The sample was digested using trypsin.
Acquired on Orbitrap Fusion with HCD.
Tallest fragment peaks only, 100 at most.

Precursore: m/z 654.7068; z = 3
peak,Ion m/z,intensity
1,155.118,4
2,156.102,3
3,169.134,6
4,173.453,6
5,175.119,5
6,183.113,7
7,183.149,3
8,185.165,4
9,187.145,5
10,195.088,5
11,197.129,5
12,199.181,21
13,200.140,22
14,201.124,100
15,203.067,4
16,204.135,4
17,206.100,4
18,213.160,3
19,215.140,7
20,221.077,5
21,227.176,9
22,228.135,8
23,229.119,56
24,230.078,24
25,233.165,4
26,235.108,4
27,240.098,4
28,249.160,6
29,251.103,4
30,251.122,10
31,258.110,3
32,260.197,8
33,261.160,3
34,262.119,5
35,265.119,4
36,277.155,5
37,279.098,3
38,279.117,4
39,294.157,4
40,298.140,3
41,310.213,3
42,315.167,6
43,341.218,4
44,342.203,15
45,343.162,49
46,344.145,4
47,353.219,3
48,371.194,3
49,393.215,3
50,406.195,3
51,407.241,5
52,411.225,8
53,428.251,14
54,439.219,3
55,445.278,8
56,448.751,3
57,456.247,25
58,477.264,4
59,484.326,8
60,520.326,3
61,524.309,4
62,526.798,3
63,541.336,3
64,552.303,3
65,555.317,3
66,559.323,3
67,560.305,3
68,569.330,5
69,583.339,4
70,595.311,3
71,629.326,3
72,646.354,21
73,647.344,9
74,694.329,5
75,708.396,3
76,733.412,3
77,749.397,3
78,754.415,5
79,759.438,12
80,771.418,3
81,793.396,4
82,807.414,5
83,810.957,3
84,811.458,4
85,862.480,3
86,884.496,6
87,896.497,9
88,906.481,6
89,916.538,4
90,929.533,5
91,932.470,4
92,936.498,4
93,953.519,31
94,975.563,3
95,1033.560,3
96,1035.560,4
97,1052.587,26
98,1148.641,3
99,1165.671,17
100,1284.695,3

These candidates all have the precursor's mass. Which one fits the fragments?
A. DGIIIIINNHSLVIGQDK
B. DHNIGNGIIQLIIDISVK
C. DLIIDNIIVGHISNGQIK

Answer: C, DLIIDNIIVGHISNGQIK.

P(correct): 0.99
Annotation: 185.165 is int(IV-CO), 195.088 is int(GH), 199.181 is int(LI-CO), 200.140 is int(NI-CO), 201.124 is a2, 213.160 is int(IV), 227.176 is int(LI), 228.135 is int(NI), 229.119 is b2, 230.078 is int(DN), 260.197 is y2, 294.157 is int(VGH), 315.167 is y6-NH3++, 341.218 is int(NII), 342.203 is b3, 343.162 is int(IDN), 407.241 is int(IVGH), 428.251 is y4-NH3, 445.278 is y4, 448.751 is y8++, 456.247 is int(IIDN), 477.264 is y9++, 526.798 is y10++, 552.303 is b5-H2O, 559.323 is y5, 583.339 is y11++, 629.326 is y6-NH3, 646.354 is y6, 754.415 is y14++, 759.438 is y7, 810.957 is y15++, 811.458 is y15++ isotope, 896.497 is y8, 936.498 is y9-NH3, 953.519 is y9, 1035.560 is y10-NH3, 1052.587 is y10, 1148.641 is y11-NH3, 1165.671 is y11